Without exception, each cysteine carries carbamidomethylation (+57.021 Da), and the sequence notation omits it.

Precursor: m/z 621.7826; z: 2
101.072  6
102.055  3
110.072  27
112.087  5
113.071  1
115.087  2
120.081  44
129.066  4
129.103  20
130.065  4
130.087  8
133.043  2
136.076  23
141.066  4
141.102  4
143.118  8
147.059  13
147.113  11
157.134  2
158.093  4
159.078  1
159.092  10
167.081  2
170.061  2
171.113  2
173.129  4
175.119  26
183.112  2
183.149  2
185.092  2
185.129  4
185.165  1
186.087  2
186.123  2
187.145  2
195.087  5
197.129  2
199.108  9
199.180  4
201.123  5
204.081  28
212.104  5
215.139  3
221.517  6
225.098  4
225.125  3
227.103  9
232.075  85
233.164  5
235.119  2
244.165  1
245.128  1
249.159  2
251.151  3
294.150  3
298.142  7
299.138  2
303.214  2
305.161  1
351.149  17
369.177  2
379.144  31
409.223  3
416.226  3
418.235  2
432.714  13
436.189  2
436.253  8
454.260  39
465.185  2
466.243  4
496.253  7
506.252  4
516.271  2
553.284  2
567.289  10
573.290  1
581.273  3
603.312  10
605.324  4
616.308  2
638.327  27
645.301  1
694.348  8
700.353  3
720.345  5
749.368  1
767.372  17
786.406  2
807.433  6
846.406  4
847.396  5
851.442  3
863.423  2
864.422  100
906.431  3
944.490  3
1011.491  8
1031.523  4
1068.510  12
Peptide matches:
1. [+43.0058]-MGFPEAASSFR	high
Chemical formula: C54H79N15O17S
Calculated monoisotopic mass: 1241.5499 Da
Precursor mass error: +0.6 ppm
Share of listed intensity explained: 60%
Species: Homo sapiens
Precursor neutral mass: 1241.551 Da
Residues the ladder does not order: S9-F10
Labelled peaks: 102.055 [Imm-E], 112.087 [Imm-R-NH3], 120.081 [Imm-F], 141.066 [int. AS-H2O], 147.059 [a1], 158.093 [y1-NH3], 159.078 [int. AS], 175.119 [y1], 199.108 [int. PE-CO], 204.081 [a2], 227.103 [int. PE], 232.075 [b2], 245.128 [int. FP], 298.142 [int. PEA], 305.161 [y2-NH3], 351.149 [a3], 369.177 [int. PEAA], 379.144 [b3], 409.223 [y3], 432.714 [y8²⁺], 496.253 [y4], 506.252 [y9²⁺], 567.289 [y5], 638.327 [y6], 767.372 [y7], 846.406 [y8-H2O], 847.396 [y8-NH3], 864.422 [y8], 1011.491 [y9], 1068.510 [y10]

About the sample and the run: Sample organism: Homo sapiens. Proteolysis was carried out with trypsin. Fragmentation mode: HCD.